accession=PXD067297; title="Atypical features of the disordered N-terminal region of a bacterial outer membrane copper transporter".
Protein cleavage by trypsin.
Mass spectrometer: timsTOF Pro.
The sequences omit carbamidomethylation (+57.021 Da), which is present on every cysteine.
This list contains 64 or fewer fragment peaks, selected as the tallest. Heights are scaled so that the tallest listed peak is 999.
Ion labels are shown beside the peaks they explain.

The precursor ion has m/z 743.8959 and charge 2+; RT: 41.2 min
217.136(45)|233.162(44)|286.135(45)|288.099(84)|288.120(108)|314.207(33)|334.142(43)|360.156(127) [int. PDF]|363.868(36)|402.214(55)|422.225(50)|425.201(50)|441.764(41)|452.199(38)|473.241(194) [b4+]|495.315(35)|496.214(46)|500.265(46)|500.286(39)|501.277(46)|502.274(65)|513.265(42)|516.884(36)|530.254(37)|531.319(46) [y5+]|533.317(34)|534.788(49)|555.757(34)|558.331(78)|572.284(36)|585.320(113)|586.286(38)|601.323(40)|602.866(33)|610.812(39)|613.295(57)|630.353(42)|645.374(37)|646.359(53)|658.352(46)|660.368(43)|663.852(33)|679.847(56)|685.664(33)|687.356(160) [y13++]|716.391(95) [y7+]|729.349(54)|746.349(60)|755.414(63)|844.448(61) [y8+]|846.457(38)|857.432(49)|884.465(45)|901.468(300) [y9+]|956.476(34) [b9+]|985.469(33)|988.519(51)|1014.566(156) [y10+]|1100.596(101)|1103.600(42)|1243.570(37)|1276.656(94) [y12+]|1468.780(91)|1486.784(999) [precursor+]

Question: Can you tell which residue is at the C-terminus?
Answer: That is lysine (K).

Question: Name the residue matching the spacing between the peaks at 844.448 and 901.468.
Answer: The residue mass of glycine (G) is 57.021, which matches the gap of 57.020.

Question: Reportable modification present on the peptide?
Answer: Negative.

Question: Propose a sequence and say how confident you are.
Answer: IPDFIGQANAAIEK
Estimated confidence: 0.99

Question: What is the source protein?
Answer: FAD/FMN-containing dehydrogenase (CCNA_03500, A0A0H3CD86), residues 356 to 369.

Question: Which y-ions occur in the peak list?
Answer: y5, y7, y8, y9, y10, y12 and y13.